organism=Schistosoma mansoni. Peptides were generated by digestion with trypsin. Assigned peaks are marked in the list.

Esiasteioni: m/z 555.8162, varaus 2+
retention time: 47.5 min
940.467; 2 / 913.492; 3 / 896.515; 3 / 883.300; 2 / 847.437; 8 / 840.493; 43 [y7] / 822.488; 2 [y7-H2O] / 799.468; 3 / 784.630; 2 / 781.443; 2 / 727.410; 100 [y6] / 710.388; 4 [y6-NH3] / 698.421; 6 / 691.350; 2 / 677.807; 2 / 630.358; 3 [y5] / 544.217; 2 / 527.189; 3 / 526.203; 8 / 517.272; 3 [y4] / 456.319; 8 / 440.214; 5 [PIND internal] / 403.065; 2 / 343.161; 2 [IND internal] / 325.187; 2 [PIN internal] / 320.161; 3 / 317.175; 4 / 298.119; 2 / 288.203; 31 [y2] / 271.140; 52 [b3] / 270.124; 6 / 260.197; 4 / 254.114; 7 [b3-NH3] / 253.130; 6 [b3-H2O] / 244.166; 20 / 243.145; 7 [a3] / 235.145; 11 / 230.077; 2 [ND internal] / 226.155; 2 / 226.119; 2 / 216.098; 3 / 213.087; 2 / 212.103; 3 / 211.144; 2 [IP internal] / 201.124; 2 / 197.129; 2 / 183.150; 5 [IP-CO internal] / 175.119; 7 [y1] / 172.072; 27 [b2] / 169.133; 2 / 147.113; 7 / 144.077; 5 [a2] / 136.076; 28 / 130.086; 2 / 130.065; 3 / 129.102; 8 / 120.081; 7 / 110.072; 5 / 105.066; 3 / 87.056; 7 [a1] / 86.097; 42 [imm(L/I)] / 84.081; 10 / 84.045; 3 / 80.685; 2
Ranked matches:
  NGVIPINDLR [0.99]
Modified residues: none
Formula: C48H83N15O15
Theoretical neutral mass: 1109.6193 Da
Explained intensity: 64%
Cleavages seen: 7 of 9
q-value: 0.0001
Order not shown by the fragments: N1-G2, N7-D8
Probable co-eluting peptide: QWNDINPTNQPVIK [z=3] - y1 at 147.113; y2 at 260.197; y4 at 456.319; b4 at 544.217; y6 at 698.421; y7 at 799.468; y8 at 896.515